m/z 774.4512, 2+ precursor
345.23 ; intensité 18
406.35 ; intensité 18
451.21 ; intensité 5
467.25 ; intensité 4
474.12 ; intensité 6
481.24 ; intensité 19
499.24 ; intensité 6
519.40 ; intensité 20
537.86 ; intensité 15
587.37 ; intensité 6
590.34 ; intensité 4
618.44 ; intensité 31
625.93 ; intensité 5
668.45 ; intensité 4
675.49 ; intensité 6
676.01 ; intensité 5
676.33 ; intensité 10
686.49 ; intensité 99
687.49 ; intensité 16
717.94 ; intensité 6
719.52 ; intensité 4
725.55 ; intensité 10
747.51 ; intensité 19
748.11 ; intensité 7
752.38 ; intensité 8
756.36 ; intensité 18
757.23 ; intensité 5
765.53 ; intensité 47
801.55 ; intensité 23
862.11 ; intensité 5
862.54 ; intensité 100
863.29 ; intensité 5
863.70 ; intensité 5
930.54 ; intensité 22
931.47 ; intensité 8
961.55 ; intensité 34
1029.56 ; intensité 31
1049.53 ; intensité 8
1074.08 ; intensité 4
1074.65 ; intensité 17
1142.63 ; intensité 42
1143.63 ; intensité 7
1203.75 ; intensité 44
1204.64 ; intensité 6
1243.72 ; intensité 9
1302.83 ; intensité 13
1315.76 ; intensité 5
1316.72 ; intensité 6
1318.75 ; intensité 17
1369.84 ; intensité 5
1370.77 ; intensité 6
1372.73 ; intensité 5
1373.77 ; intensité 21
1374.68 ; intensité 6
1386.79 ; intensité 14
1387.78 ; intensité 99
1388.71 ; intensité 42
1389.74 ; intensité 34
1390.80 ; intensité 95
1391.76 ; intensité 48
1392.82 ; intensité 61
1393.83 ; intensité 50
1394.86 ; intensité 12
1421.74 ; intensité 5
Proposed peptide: (tmtpro)-TLVEDVLEVAR
Confidence: 99%
Modifications: a TMTpro tag on the N-terminus | Elemental formula: C62[13C]7H119N15[15N]2O22 | Precursor mass error: -0.8 ppm | Intensity explained: 49% | Bond coverage: 10 of 10 | Observed mass: 1546.888 Da | Residues the ladder does not order: none
Assignments: {"345.23": "y3", "587.37": "y5", "686.49": "y6", "801.55": "y7", "930.54": "y8", "1029.56": "y9", "1142.63": "y10", "406.35": "b1", "519.40": "b2", "618.44": "b3", "747.51": "b4", "862.54": "b5", "961.55": "b6", "1074.65": "b7", "1203.75": "b8", "1302.83": "b9", "1373.77": "b10", "668.45": "y6-H2O", "590.34": "a3", "719.52": "a4", "765.53": "prec-H2O 2+", "687.49": "y6 M+1", "931.47": "y8 M+1", "1143.63": "y10 M+1", "1204.64": "b8 M+1", "1374.68": "b10 M+1"}

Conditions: Organism: Streptomyces formicae. Sample details: material: whole-cell biomass; medium: SFM agar; time: 5 days growth. Digestion enzyme: trypsin. These are CID spectra acquired on Orbitrap Eclipse. Fragment masses are of low resolution, good to about 0.5 m/z.